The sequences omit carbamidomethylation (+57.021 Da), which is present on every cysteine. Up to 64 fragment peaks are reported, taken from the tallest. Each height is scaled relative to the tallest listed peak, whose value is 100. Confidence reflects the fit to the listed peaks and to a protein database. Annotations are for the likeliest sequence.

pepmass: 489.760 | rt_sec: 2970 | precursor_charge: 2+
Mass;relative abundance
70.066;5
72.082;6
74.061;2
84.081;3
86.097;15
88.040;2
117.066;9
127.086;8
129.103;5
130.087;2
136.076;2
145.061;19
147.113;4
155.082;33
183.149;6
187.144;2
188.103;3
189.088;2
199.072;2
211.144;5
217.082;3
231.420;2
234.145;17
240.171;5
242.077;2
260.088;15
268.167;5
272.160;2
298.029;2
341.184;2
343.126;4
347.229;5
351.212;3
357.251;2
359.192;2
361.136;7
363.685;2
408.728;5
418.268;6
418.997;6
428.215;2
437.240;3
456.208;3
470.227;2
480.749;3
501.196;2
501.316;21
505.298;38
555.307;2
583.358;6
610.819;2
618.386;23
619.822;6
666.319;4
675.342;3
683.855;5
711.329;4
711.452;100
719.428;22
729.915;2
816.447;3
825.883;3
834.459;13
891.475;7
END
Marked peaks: y1 +K 147.113, y2 +S 234.145, y3 +I 347.229, y4 +A 418.268, y5 +S 505.298, y6 +L 618.386, y7 +T 719.428, y8 +D 834.459, y9 +G 891.475, b2 +SG 145.061, b3 +D 260.088, b4 +T 361.136, y1-H2O 129.103, y1-NH3 130.087, y7-H2O++ 351.212, y8-H2O 816.447, y8-H2O++ 408.728, y9-H2O++ 437.240, b3-H2O 242.077, b4-H2O 343.126, b5-H2O 456.208, a2 117.066, precursor-H2O++ 480.749, int(DT-CO) 189.088, int(DT-H2O) 199.072, int(DT) 217.082, int(LSA) 272.160, int(SAIS) 359.192, imm(T) 74.061, imm(K-NH3) 84.081, imm(L/I) 86.097, imm(D) 88.040
First choice: SGDTLSAISK
Match confidence: 0.99
Alternative assignments: none in contention
PTMs: none; Formula: C40H71N11O17; Share of listed intensity explained: 49%; Cleavages seen: 9 of 9; Observed mass: 977.505 Da

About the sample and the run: The biological source of the sample is Salmonella enterica subsp. enterica serovar Typhimurium str. 14028S. Experimental condition: strain: 14028s (NCTC 12023); genotype: wild type; material: whole cell lysate; treatment: growth temperature 20 °C; medium: LB medium. Protease used: trypsin. For these measurements the instrument was Q Exactive.